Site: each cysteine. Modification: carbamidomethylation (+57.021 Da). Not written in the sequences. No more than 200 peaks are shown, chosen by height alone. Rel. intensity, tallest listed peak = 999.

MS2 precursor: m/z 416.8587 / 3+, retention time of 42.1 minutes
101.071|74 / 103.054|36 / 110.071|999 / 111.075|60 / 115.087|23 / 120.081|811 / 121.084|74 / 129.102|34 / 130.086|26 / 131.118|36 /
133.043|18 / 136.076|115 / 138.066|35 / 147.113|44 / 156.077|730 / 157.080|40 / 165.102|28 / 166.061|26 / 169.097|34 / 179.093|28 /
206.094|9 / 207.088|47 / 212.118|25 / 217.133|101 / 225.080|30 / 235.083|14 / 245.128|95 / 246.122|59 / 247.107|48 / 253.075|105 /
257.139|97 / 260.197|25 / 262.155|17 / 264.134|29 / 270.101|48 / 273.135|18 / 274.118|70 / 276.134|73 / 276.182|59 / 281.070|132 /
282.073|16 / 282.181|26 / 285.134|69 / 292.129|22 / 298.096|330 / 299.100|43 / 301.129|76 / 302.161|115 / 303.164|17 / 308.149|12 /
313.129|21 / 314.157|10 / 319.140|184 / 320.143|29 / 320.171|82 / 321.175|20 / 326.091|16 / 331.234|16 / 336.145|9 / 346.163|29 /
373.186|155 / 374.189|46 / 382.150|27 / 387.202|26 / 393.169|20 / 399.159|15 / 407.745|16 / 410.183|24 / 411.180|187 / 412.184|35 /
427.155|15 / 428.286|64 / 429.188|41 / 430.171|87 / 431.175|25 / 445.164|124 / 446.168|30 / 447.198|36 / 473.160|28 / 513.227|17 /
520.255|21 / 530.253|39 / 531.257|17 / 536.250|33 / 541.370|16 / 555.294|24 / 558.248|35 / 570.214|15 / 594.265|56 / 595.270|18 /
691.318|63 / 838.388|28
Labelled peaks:
156.077 y1
319.140 y2
447.198 y3
594.265 y4
691.318 y5
346.163 y5^2
838.388 y6
274.118 b2
411.180 b3
206.094 b3^2
558.248 b4
138.066 y1-H2O
301.129 y2-H2O
429.188 y3-H2O
430.171 y3-NH3
393.169 b3-H2O
530.253 a4
217.133 int FP-CO
245.128 int FP
257.139 int HF-CO
264.134 int QY-CO
270.101 int CH-CO
276.134 int FQ
285.134 int HF
292.129 int QY
298.096 int CH
373.186 int PFQ
445.164 int CHF
520.255 int FPFQ
536.250 int PFQY
101.071 Q immonium
110.071 H immonium
120.081 F immonium
133.043 C(cam) immonium
136.076 Y immonium
111.075 H immonium 13C
121.084 F immonium 13C
157.080 y1 13C
299.100 int CH 13C
320.143 y2 13C
374.189 int PFQ 13C
412.184 b3 13C
431.175 y3-NH3 13C
446.168 int CHF 13C
531.257 a4 13C
595.270 y4 13C
Rank 1: LCHFPFQYH, 99%
Elemental formula: C60H77N15O13S
Theoretical neutral mass: 1247.5546 Da
Precursor mass error: -0.3 ppm
Species: Mus musculus
Neutral mass: 1247.554 Da
Order taken from the database: L1-C2

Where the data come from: The sample under study is from Mus musculus. Experimental condition: strain: CD1; material: plasma; extract: heparin-bound fraction; health: normal pancreas. The sample was digested using trypsin. The measurements were made on Q Exactive.